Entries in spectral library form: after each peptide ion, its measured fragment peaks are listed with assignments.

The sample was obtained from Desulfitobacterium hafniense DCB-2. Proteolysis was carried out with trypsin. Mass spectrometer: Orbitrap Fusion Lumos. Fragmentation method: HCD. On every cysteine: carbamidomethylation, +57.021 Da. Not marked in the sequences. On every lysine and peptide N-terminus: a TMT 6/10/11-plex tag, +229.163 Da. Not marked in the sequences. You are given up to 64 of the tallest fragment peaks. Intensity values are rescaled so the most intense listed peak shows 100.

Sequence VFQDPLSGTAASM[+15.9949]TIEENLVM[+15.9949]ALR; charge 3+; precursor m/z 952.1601
(120.081, 11) [immonium F]
(136.076, 10)
(175.119, 16) [y1]
(178.253, 32)
(183.149, 7)
(197.129, 13)
(213.087, 7)
(215.139, 9)
(228.098, 11)
(230.170, 16) [whole tag]
(231.098, 8)
(243.134, 21)
(245.077, 8)
(301.244, 7) [a1]
(312.156, 19)
(329.239, 16) [b1]
(359.241, 8) [y3]
(376.277, 6)
(393.733, 8)
(408.727, 15)
(423.188, 7)
(442.277, 9) [y4-CH4SO]
(451.246, 17)
(476.308, 10) [b2]
(507.788, 13)
(515.341, 6)
(541.347, 9) [y5-CH4SO]
(549.307, 75)
(558.312, 24)
(558.346, 11)
(579.317, 6)
(604.367, 16) [b3]
(613.828, 31)
(657.415, 34)
(719.394, 94) [b4]
(768.474, 11) [y7-CH4SO]
(786.457, 33)
(816.447, 9) [b5]
(818.360, 7)
(841.498, 6)
(897.516, 10) [y8-CH4SO]
(900.482, 8)
(901.484, 100)
(929.531, 24) [b6]
(988.568, 6) [a7]
(1014.569, 47)
(1016.564, 8) [b7]
(1026.560, 25) [y9-CH4SO]
(1090.557, 10) [y9]
(1097.606, 20)
(1115.617, 24)
(1139.643, 13) [y10-CH4SO]
(1174.634, 7) [b9]
(1175.635, 8) [b9 M+1]
(1226.649, 14)
(1240.691, 10) [y11-CH4SO]
(1241.694, 13) [y11-CH4SO M+1]
(1244.659, 55)
(1316.704, 6) [b11]
(1317.708, 6) [b11 M+1]
(1357.741, 7)
(1410.757, 7)
(1411.763, 8)
(1486.784, 13) [b13-CH4SO]
Estimated probability: 0.99

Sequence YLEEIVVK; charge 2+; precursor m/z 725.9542
(136.076, 3) [immonium Y]
(173.150, 4)
(175.157, 3)
(176.160, 5)
(178.250, 2)
(186.154, 4)
(188.160, 8)
(213.161, 1) [internal IV]
(215.140, 4) [internal LE-CO]
(218.151, 2)
(229.168, 2)
(230.171, 99) [whole tag]
(243.135, 8) [internal LE]
(249.161, 2)
(259.094, 5) [internal EE]
(317.220, 2)
(342.204, 2) [internal EIV]
(354.168, 2) [internal LEE-H2O]
(359.251, 1) [y1-NH3]
(365.241, 28) [a1]
(372.178, 13) [internal LEE]
(376.278, 50) [y1]
(392.252, 2)
(393.236, 57) [b1]
(418.747, 2)
(457.268, 2)
(471.247, 3) [internal EEIV]
(471.315, 1)
(475.347, 42) [y2]
(478.326, 9) [a2]
(485.263, 4) [internal LEEI]
(506.321, 27) [b2]
(535.242, 3)
(574.416, 37) [y3]
(584.332, 1)
(585.359, 2)
(607.369, 9) [a3]
(635.364, 44) [b3]
(687.500, 22) [y4]
(716.949, 5) [p-H2O 2+]
(736.412, 20) [a4]
(764.407, 100) [b4]
(798.533, 3) [y5-H2O]
(816.544, 18) [y5]
(849.497, 14) [a5]
(876.503, 2)
(877.492, 67) [b5]
(927.577, 3) [y6-H2O]
(945.587, 20) [y6]
(948.565, 5) [a6]
(958.549, 1) [b6-H2O]
(976.561, 51) [b6]
(1047.634, 2) [a7]
(1058.672, 22) [y7]
(1075.629, 21) [b7]
(1093.640, 3)
(1221.735, 12)
(1274.762, 1)
(1275.754, 3)
(1278.761, 2)
(1292.774, 22)
(1293.772, 30)
(1295.781, 16)
(1296.780, 16)
Estimated probability: 0.99

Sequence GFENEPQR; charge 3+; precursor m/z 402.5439
(102.055, 37) [immonium E]
(112.087, 3) [immonium R-NH3]
(115.087, 7)
(116.071, 7)
(120.081, 16) [immonium F]
(136.040, 6)
(154.062, 4)
(158.093, 8) [y1-NH3]
(175.120, 56) [y1]
(178.255, 4)
(181.062, 7)
(181.098, 5)
(185.057, 4)
(192.106, 4) [y3-NH3 2+]
(198.125, 5) [internal PQ-CO]
(199.072, 3)
(200.620, 11) [y3 2+]
(209.057, 6)
(209.093, 6) [internal EP-H2O]
(226.083, 11)
(226.120, 17) [internal PQ]
(227.104, 4) [internal EP]
(230.171, 22) [whole tag]
(243.146, 4)
(244.130, 3)
(251.115, 3)
(252.099, 4)
(259.198, 12) [a1]
(264.099, 4)
(268.142, 10)
(269.126, 10)
(285.168, 4) [y2-H2O]
(286.152, 36) [y2-NH3]
(287.193, 68) [b1]
(303.179, 37) [y2]
(310.105, 8)
(313.163, 6)
(337.152, 3)
(365.195, 3)
(366.179, 5)
(376.278, 3)
(382.221, 6) [y3-H2O]
(383.206, 14) [y3-NH3]
(400.232, 100) [y3]
(406.267, 72) [a2]
(434.262, 79) [b2]
(511.265, 15) [y4-H2O]
(529.275, 5) [y4]
(535.310, 36) [a3]
(562.321, 3)
(563.305, 55) [b3]
(580.332, 6)
(611.317, 3)
(631.343, 2)
(632.327, 6)
(636.276, 2)
(643.318, 4) [y5]
(649.354, 14) [a4]
(659.338, 4) [b4-H2O]
(660.323, 3) [b4-NH3]
(677.348, 34) [b4]
(725.348, 6)
(743.359, 4)
(789.365, 5) [b5-NH3]
Estimated probability: 0.99

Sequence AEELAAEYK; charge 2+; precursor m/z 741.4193
(136.076, 3) [immonium Y]
(143.082, 2) [internal AA]
(173.150, 5)
(175.157, 3)
(176.160, 6)
(178.253, 2)
(186.154, 7)
(188.160, 11)
(188.167, 2)
(201.088, 3) [internal AE]
(218.151, 3)
(229.168, 2)
(230.171, 100) [whole tag]
(259.094, 5) [internal EE]
(272.125, 3) [internal AAE]
(273.214, 21) [a1]
(301.209, 29) [b1]
(313.245, 2)
(330.131, 3)
(354.168, 3) [internal EEL-H2O]
(372.178, 3) [internal EEL]
(376.278, 34) [y1]
(381.215, 3)
(401.169, 2)
(402.257, 20) [a2]
(425.205, 2)
(430.252, 45) [b2]
(443.216, 2) [internal EELA]
(514.254, 2)
(531.301, 36) [a3]
(539.342, 49) [y2]
(559.296, 99) [b3]
(581.296, 3)
(644.385, 19) [a4]
(650.375, 5) [y3-H2O]
(653.333, 2)
(668.385, 26) [y3]
(672.380, 68) [b4]
(715.423, 10) [a5]
(725.407, 2) [b5-H2O]
(732.415, 6) [p-H2O 2+]
(739.423, 36) [y4]
(743.418, 71) [b5]
(786.460, 5) [a6]
(810.460, 36) [y5]
(814.455, 45) [b6]
(915.504, 10) [a7]
(923.545, 20) [y6]
(943.498, 50) [b7]
(1034.578, 3) [y7-H2O]
(1052.588, 12) [y7]
(1078.568, 4) [a8]
(1106.563, 11) [b8]
(1124.574, 5)
(1163.621, 3) [y8-H2O]
(1181.631, 11) [y8]
(1252.669, 11)
(1305.697, 3)
(1306.689, 6)
(1309.696, 4)
(1323.708, 27)
(1324.706, 36)
(1326.715, 17)
(1327.713, 19)
Estimated probability: 0.99

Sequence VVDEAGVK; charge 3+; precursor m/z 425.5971
(102.055, 8) [immonium E]
(157.098, 2) [internal GV]
(175.120, 1)
(176.160, 2)
(185.056, 1)
(188.160, 2)
(230.171, 30) [whole tag]
(230.178, 2)
(245.078, 3) [internal DE]
(248.182, 2)
(301.245, 13) [a1]
(329.240, 27) [b1]
(331.256, 3)
(359.251, 2) [y1-NH3]
(371.241, 1)
(375.275, 2)
(376.277, 100) [y1]
(400.314, 3) [a2]
(428.309, 18) [b2]
(445.336, 3)
(471.352, 3)
(475.347, 15) [y2]
(487.274, 1)
(532.368, 41) [y3]
(542.334, 1)
(543.337, 85) [b3]
(603.405, 5) [y4]
(644.385, 20) [a4]
(654.369, 3) [b4-H2O]
(672.380, 59) [b4]
(697.411, 1)
(715.422, 3) [y5-NH3]
(743.417, 11) [b5]
(772.443, 2) [a6]
(782.428, 1) [b6-H2O]
(800.438, 16) [b6]
Estimated probability: 0.99